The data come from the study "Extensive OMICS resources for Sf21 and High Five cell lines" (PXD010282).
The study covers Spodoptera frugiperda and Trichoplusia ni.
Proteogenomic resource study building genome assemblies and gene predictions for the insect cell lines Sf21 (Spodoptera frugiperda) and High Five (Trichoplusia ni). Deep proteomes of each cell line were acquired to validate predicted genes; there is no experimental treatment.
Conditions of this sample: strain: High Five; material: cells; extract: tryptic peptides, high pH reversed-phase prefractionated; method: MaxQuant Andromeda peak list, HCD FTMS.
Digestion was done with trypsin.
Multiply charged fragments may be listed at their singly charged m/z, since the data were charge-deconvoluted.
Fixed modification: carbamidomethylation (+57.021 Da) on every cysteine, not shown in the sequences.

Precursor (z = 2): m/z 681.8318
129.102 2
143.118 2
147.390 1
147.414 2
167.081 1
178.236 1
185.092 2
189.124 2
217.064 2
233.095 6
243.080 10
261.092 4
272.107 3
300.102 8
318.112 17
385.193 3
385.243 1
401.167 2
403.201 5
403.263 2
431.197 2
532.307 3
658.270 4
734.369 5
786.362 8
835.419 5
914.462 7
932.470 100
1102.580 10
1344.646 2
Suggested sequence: EMGLPTSDEQKK (prob. 99%)
Mods: none; Chemical formula: C56H95N15O22S; Error: -0.5 ppm; Matched intensity: 86%; Cleavages seen: 7 of 11
Matched peaks:
ion	m/z
y3 +QKK	403.263
y4 +E	532.307
y6 +SD	734.369
y7 +T	835.419
y8 +P	932.470
y10 +GL	1102.580
b2 +EM	261.092
b3 +G	318.112
b4 +L	431.197
y1-H2O	129.102
y8-H2O	914.462
b2-H2O	243.080
b3-H2O	300.102
a2	233.095
a4	403.201
PTSD internal	401.167
PTSDEQ internal	658.270